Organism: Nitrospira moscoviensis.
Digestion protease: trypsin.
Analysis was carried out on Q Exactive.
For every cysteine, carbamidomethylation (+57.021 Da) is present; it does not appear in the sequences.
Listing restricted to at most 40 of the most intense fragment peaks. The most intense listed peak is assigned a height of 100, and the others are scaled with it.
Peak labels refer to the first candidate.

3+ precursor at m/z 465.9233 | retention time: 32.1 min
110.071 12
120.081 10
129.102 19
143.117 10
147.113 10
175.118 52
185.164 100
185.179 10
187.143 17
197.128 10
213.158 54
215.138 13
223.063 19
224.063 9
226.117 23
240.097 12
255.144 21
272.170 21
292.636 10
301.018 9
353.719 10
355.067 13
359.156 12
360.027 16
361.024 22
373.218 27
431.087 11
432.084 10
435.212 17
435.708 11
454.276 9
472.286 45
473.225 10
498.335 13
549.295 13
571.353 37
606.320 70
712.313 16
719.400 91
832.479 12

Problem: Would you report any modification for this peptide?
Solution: Nope.

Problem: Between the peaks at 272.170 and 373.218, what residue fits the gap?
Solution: With a residue mass of 101.048, threonine (T) matches the gap of 101.048.

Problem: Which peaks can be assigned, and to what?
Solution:
y1: 175.12
y2: 272.17
y3: 373.22
y4: 472.29
y5: 571.35
b3: 359.16
b5++: 292.64
y2-NH3: 255.14
y4-H2O: 454.28
b2-H2O: 226.12

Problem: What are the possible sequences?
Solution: {"DKDPQAGLVVTPR": "confident"}
Probable co-eluting peptide: VLLGSVSTR [z=2] - b2 213.16, y5 549.30, y6 606.32, y7 719.40, y8 832.48